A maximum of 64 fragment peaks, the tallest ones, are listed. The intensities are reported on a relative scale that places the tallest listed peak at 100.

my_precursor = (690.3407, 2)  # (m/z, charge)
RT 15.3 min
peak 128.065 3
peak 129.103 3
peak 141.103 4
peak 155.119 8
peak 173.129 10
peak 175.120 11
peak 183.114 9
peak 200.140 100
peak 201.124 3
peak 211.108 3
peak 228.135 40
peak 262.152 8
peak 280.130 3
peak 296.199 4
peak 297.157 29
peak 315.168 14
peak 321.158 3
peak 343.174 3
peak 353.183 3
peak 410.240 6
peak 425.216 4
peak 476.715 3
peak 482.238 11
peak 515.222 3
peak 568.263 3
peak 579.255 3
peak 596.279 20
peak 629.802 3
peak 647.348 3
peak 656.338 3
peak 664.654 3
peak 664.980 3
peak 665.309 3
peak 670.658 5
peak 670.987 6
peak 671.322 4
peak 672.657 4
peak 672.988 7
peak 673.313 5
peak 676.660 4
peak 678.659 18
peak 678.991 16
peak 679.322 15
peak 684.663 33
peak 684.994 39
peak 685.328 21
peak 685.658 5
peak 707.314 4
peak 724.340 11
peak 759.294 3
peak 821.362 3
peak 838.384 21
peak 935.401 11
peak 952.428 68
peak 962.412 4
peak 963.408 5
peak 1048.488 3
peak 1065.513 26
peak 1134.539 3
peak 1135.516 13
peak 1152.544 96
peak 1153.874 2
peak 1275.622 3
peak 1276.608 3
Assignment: NISINNQNGYSR
Reliability: firm, 99%
Close rivals: n/a
PTMs: none
Chemical formula: C56H90N20O21
Precursor mass error: +5.7 ppm
Matched intensity: 68%
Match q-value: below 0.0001
Taxon: Methanococcus maripaludis
Measured neutral mass: 1378.667 Da
Explained peaks:
ion	m/z
int IS-CO	173.129
y1	175.120
int IS-H2O	183.114
a2	200.140
int IS	201.124
b2-NH3	211.108
b2	228.135
y2	262.152
b3-H2O	297.157
b3	315.168
b4-H2O	410.240
y3	425.216
y8(2+)	476.715
y4	482.238
y10-NH3(2+)	568.263
y5-NH3	579.255
y5	596.279
b6	656.338
y6-NH3	707.314
y6	724.340
y7-NH3	821.362
y7	838.384
y8-NH3	935.401
y8	952.428
y9-NH3	1048.488
y9	1065.513
y10-H2O	1134.539
y10-NH3	1135.516
y10	1152.544

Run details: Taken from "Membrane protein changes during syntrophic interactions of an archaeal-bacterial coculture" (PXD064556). The study's record names Nitratidesulfovibrio vulgaris str. Hildenborough and Methanococcus maripaludis S2. Experimental condition: material: whole cells; medium: CCMA medium, anaerobic, 37 °C; time: stationary phase. For digestion, trypsin was used. Acquired on Orbitrap Exploris 480 with HCD.